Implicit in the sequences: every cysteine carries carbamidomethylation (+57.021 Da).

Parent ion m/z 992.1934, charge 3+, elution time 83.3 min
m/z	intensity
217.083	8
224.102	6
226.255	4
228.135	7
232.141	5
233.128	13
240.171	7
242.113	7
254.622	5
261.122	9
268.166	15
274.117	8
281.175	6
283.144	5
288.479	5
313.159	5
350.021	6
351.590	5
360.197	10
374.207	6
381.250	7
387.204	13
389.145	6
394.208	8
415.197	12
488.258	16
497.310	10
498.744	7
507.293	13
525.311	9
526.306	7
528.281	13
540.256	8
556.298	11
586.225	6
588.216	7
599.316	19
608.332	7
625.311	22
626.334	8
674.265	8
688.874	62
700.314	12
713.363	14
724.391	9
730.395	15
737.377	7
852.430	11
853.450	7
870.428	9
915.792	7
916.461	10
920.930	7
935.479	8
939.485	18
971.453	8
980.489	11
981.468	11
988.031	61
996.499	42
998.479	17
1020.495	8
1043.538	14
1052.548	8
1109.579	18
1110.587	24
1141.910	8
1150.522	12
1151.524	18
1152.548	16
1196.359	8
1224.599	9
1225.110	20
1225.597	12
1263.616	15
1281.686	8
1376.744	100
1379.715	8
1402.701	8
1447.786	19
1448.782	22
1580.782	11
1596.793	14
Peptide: unknown
Precursor neutral mass: 2973.558 Da

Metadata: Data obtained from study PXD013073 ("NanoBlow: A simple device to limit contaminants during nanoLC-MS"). The biological material was derived from Mus musculus. Conditions of this sample: material: brain tryptic digest; dose: 100 ng peptide injected. Proteolytic enzyme: trypsin. Recorded with HCD fragmentation (instrument: Q Exactive).